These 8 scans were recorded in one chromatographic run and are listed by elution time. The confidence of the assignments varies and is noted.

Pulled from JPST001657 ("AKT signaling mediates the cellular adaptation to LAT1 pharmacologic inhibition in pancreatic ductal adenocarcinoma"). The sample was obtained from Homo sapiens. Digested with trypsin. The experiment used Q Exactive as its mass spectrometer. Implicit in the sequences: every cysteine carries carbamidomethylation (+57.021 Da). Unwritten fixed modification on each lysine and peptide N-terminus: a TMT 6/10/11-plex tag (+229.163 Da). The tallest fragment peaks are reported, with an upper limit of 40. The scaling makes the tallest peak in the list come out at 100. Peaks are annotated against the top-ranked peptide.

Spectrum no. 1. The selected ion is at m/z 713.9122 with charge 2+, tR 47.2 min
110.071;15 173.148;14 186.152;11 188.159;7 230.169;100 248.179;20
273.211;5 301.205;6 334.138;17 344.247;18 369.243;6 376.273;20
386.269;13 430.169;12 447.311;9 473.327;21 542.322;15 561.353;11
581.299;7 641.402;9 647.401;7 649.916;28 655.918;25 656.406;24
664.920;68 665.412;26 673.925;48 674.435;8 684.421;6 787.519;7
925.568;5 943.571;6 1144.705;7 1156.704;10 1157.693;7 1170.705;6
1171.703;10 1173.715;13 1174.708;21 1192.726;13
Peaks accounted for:
y1 376.273
y2 447.311
y3 561.353
y4 674.435
y5 787.519
b1 386.269
y7-H3PO4 943.571
b3-H3PO4 542.322
prec-H3PO4++ 664.920
cleaved tag 230.169
Match: RSS[Phospho]LLNAK
Certainty: weak
Other contenders: RSS[Phospho]ILNAK (weak); RS[Phospho]SLLNAK (very weak)
Observed mass: 1425.810 Da

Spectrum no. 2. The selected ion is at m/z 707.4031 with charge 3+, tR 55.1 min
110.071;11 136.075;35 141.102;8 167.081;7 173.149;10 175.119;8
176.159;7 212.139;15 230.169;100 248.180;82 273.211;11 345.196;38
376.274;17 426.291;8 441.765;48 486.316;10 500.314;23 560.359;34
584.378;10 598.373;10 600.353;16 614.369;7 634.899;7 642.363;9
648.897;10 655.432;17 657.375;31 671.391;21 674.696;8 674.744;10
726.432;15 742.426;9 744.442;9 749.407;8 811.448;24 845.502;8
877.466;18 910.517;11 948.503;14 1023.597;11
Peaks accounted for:
y1 376.274
y3 560.359
b1 345.196
b4 642.363
b5++ 500.314
b7++ 598.373
b8++ 648.897
y5-H3PO4 726.432
y8-H3PO4 1023.597
a4 614.369
prec-H3PO4+++ 674.744
int. PSIK 655.432
cleaved tag 230.169
Match: DPSIKPVTPS[Phospho]PSK
Certainty: moderate
Other contenders: DPSIKPVT[Phospho]PSPSK (very weak)
Positional isomers that this scan does not fully resolve.
Observed mass: 2119.187 Da

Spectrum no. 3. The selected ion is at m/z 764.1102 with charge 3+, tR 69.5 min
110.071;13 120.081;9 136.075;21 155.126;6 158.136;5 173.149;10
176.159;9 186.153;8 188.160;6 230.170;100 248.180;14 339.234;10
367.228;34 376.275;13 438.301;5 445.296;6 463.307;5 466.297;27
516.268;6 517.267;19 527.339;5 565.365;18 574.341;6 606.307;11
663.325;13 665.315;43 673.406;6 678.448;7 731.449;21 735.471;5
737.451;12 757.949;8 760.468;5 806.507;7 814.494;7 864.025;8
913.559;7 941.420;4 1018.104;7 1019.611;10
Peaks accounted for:
y1 376.275
b1 367.228
b2 466.297
b3 565.365
b4 678.448
b5 735.471
b6 806.507
b10++ 760.468
y2-H3PO4 445.296
y3-H3PO4 574.341
y4-H3PO4 673.406
y10-H3PO4++ 757.949
y11-H3PO4++ 814.494
y12-H3PO4++ 864.025
y13-H3PO4++ 913.559
a1 339.234
a2 438.301
prec-H3PO4+++ 731.449
imm(H) 110.071
cleaved tag 230.170
Match: HVVLGAIENKVES[Phospho]K
Certainty: very strong
Bond coverage: 8 of 13; Observed mass: 2289.309 Da

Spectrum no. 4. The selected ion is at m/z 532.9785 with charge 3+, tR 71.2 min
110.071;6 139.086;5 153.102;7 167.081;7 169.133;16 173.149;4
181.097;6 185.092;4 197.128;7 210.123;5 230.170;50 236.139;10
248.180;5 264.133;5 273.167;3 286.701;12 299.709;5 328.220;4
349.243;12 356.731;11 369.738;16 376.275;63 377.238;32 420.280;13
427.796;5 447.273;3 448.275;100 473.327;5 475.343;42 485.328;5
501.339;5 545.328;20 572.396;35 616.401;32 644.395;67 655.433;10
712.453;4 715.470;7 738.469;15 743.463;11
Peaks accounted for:
y1 376.275
y2 475.343
y3 572.396
y3++ 286.701
b1 377.238
b2 448.275
b3 545.328
b4 644.395
b5 743.463
y4-H3PO4 655.433
y4-H3PO4++ 328.220
a1 349.243
a2 420.280
a4 616.401
a5 715.470
int. PV-CO 169.133
int. PV 197.128
cleaved tag 230.170
Match: FAPVVTT[Phospho]PVK
Certainty: strong
Bond coverage: 8 of 9; Observed mass: 1595.914 Da

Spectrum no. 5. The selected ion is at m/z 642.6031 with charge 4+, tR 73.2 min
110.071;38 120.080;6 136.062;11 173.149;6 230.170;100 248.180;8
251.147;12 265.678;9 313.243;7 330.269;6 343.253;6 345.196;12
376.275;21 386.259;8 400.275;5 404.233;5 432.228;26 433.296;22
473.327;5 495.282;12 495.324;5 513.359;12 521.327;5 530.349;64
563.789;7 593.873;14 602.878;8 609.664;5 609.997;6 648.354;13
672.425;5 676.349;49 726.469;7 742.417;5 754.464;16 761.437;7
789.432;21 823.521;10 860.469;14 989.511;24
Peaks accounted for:
y1 376.275
y2 433.296
y3 530.349
y3++ 265.678
b1 345.196
b2 432.228
b4 676.349
b5 789.432
b6 860.469
b7 989.511
b8++ 563.789
b9++ 742.417
b9+++ 495.282
y5-H3PO4 726.469
y6-H3PO4 823.521
y8-H3PO4++ 672.425
a2 404.233
a4 648.354
a5 761.437
int. HK 495.324
int. KY 521.327
imm(H) 110.071
imm(F) 120.080
cleaved tag 230.170
Match: DSPFLAEHKYPT[Phospho]LPGK
Certainty: very strong
Bond coverage: 11 of 15; Observed mass: 2566.383 Da

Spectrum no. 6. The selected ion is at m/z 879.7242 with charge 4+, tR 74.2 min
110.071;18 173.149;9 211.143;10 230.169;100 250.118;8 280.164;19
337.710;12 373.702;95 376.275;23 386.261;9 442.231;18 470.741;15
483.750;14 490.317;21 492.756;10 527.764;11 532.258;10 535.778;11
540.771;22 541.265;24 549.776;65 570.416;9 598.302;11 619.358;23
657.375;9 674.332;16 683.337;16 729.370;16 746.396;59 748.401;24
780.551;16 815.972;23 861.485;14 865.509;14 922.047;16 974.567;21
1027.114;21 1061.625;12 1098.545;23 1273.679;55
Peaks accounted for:
y1 376.275
y2 490.317
y3 619.358
y4 748.401
y5 861.485
y6 974.567
y9 1273.679
y10++ 815.972
y11++ 865.509
y12++ 922.047
y14++ 1027.114
b5 746.396
b5++ 373.702
b6++ 442.231
b7++ 492.756
b8 1098.545
b8++ 549.776
b9++ 598.302
y15-H3PO4++ 1061.625
b5-NH3 729.370
b7-H2O++ 483.750
b8-H2O++ 540.771
b8-NH3++ 541.265
b11-H3PO4++ 683.337
int. PL 211.143
int. LVK 570.416
int. KPSD 657.375
int. PLLVK 780.551
imm(H) 110.071
cleaved tag 230.169
Match: RTGSDHTNPTS[Phospho]PLLVKPSDLLEENK
Certainty: very strong
Bond coverage: 16 of 24; Observed mass: 3514.868 Da

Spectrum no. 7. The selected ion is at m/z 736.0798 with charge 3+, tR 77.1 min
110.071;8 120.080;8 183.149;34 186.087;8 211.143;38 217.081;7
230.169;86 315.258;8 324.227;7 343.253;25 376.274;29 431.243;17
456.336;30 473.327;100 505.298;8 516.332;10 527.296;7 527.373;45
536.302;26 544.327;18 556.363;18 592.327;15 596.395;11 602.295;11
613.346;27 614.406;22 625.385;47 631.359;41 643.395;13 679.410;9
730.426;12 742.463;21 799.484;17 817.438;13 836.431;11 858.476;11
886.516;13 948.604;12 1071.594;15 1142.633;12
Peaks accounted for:
y1 376.274
y2 473.327
b1 343.253
b2 456.336
b3 527.373
b4 614.406
b5 742.463
b6 799.484
b7 886.516
b9 1071.594
b10 1142.633
y3-H3PO4 556.363
y4-H3PO4 643.395
b4-H2O 596.395
a1 315.258
int. PL-CO 183.149
int. QG 186.087
int. PL 211.143
int. PLL 324.227
cleaved tag 230.169
Match: LLASQGSQGAPLLST[Phospho]PK
Certainty: strong
Other contenders: LLASQGSQGAPLLS[Phospho]TPK (very weak)
Positional isomers that this scan does not fully resolve.
Bond coverage: 11 of 16; Observed mass: 2205.218 Da

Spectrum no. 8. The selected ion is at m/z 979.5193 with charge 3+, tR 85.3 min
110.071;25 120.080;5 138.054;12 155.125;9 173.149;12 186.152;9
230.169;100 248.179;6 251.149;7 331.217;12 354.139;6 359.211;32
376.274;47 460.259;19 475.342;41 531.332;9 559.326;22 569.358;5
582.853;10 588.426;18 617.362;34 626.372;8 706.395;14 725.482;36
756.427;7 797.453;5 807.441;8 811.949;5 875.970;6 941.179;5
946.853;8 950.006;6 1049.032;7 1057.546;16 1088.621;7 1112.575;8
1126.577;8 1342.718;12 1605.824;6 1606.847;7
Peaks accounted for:
y1 376.274
y2 475.342
y3 588.426
y4 725.482
y7 1088.621
b1 359.211
b2 460.259
b3 559.326
b4 706.395
b5 807.441
b6++ 582.853
b7-H3PO4++ 617.362
b11-H3PO4++ 875.970
b14-H3PO4++ 1057.546
a1 331.217
a3 531.332
prec-H3PO4+++ 946.853
int. HL 251.149
int. TDH 354.139
imm(H) 110.071
imm(F) 120.080
cleaved tag 230.169
Match: ETVFTKS[Phospho]PYQEFTDHLVK
Certainty: very strong
Bond coverage: 11 of 17; Observed mass: 2935.536 Da